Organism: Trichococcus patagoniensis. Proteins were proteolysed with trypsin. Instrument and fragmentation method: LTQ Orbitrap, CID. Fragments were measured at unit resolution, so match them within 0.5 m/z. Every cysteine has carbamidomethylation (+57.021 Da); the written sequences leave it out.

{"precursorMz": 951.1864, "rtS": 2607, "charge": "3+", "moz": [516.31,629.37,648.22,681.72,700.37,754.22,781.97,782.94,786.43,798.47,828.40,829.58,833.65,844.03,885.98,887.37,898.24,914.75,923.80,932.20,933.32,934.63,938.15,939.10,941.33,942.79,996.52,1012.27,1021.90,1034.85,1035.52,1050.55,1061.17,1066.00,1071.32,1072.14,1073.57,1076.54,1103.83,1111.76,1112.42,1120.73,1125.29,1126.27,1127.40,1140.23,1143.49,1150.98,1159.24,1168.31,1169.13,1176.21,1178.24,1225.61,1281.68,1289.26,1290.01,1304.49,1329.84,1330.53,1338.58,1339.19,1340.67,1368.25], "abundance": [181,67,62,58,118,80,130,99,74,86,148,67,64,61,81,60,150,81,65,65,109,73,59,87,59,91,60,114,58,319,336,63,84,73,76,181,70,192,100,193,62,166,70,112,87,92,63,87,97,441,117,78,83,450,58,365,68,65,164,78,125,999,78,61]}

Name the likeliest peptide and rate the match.
LQTLRIDALQQVESAEDLQALNQVR 99%

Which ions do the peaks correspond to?
y4 516.31
y5 629.37
y6 700.37
y14++ 786.43
b14++ 798.47
y7 828.40
y7 iso1 829.58
y16++ 914.75
y8 941.33
b19++ 1076.54
y20-H2O++ or b20++ 1111.76
y20++ 1120.73
b21++ 1168.31
b22++ 1225.61
b23++ 1289.26
b24++ 1339.19

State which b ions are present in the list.
b14, b19, b21, b22, b23 and b24.

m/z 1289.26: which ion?
At m/z 1289.26 the ion is b23++, which denotes the first 23 residues (LQTLRIDALQQVESAEDLQALNQ), charge 2+.

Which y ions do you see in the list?
y4, y5, y6, y7, y8, y14, y16 and y20.